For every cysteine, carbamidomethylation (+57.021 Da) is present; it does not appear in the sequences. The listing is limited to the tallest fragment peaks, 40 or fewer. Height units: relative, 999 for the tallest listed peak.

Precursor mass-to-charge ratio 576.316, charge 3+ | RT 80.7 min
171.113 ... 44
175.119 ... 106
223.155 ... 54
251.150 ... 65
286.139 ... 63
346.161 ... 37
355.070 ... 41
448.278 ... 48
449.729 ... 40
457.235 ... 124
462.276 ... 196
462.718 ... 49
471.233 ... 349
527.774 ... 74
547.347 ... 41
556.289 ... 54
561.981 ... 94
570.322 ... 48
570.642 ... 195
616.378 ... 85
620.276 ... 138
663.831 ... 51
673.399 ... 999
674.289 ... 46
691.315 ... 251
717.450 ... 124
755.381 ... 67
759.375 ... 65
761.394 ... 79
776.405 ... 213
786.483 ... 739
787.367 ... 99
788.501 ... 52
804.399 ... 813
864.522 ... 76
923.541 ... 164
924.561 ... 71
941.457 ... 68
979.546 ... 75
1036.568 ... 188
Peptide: [Carbamyl]-RYQEALHLGSQLLR
Confidence: confident, 99%
Chemical formula: C75H123N25O22; Theoretical neutral mass: 1725.9275 Da; Share of listed intensity explained: 79%; Backbone bonds with an ion: 8 of 13; Protein: 26S proteasome non-ATPase regulatory subunit 11 (PSMD11, O00231); Location: 142-155; Protein's organism: Homo sapiens; Stretches of unproven order: R1-E4, S10-Q11
Fragment assignments:
* 171.113 = internal LG
* 175.119 = y1+
* 223.155 = internal LH-CO
* 251.150 = internal LH
* 346.161 = b5++
* 462.276 = y8++
* 462.718 = b7-NH3++
* 471.233 = b7++
* 527.774 = b8++
* 556.289 = b9++
* 570.642 = prec-NH3+++
* 616.378 = y5+
* 620.276 = b4+
* 663.831 = b11++
* 673.399 = y6+
* 674.289 = b5-NH3+
* 691.315 = b5+
* 776.405 = a6+
* 786.483 = y7+
* 787.367 = b6-NH3+
* 804.399 = b6+
* 923.541 = y8+
* 941.457 = b7+

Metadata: Biological source: Homo sapiens. The sample: strain: NB4; material: cells; medium: RPMI-1640; method: label-free nanoLC-MS/MS, Q Exactive, Top10 HCD. The sample was digested using trypsin. Fragmented using HCD.